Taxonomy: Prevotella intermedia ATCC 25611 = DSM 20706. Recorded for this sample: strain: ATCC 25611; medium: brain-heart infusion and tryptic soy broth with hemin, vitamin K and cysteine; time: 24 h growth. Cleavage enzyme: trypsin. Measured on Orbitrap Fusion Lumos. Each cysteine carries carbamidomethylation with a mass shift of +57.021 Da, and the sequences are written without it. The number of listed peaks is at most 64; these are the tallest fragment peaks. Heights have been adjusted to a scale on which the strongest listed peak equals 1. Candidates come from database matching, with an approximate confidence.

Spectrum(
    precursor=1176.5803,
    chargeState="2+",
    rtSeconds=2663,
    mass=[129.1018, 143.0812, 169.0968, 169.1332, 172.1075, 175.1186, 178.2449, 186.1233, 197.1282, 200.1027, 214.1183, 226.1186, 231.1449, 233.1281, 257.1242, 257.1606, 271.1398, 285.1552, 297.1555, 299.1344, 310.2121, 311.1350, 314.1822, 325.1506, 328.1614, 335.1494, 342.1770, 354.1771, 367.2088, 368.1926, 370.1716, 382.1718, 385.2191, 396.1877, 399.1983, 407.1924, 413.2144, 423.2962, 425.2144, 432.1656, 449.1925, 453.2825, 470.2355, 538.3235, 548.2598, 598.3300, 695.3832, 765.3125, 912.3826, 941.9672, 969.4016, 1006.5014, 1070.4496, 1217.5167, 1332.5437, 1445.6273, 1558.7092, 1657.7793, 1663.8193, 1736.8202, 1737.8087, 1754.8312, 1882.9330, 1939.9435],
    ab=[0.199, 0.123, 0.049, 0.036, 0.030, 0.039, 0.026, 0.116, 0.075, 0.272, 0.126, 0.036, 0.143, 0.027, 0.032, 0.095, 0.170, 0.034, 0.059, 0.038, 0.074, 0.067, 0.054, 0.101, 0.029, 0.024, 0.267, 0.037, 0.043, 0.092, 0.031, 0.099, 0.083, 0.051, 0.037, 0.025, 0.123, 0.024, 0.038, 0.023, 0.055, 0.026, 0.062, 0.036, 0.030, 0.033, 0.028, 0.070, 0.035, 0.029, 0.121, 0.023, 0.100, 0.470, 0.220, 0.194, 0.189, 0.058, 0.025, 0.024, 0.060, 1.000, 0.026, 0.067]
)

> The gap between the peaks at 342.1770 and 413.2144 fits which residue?
The spacing comes out at 71.0374. That corresponds to alanine (A), residue mass 71.0371.

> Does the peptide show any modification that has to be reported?
No, there is none to report.

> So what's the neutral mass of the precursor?
It is 2351.146 Da, since (m/z − 1.00728) × 2 gives that value.

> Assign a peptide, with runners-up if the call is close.
- AAAQAGKPVLLDFTGFGCVNCR	very strong, 99%

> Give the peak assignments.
{"143.0812": "b2", "169.1332": "internal PV-CO", "172.1075": "internal AQ-CO", "175.1186": "y1", "186.1233": "a3", "197.1282": "internal PV", "200.1027": "internal AQ", "214.1183": "b3", "257.1242": "internal QAG", "257.1606": "internal AGK", "271.1398": "internal AAQ", "310.2121": "internal PVL", "314.1822": "a4", "325.1506": "b4-NH3", "328.1614": "internal AQAG", "335.1494": "y2", "342.1770": "b4", "385.2191": "a5", "396.1877": "b5-NH3", "413.2144": "b5", "423.2962": "internal PVLL", "432.1656": "y3-NH3", "449.1925": "y3", "470.2355": "b6", "538.3235": "internal PVLLD", "548.2598": "y4", "598.3300": "b7", "695.3832": "b8", "765.3125": "y6", "912.3826": "y7", "941.9672": "y16 2+", "969.4016": "y8", "1070.4496": "y9", "1217.5167": "y10", "1332.5437": "y11", "1445.6273": "y12", "1558.7092": "y13", "1657.7793": "y14", "1736.8202": "y15-H2O", "1737.8087": "y15-NH3", "1754.8312": "y15", "1882.9330": "y16", "1939.9435": "y17"}

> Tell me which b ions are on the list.
b2, b3, b4, b5, b6, b7 and b8.

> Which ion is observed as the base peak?
The peak at m/z 1754.8312 belongs to y15, i.e. the last 15 residues (PVLLDFTGFGCVNCR), charge 1+.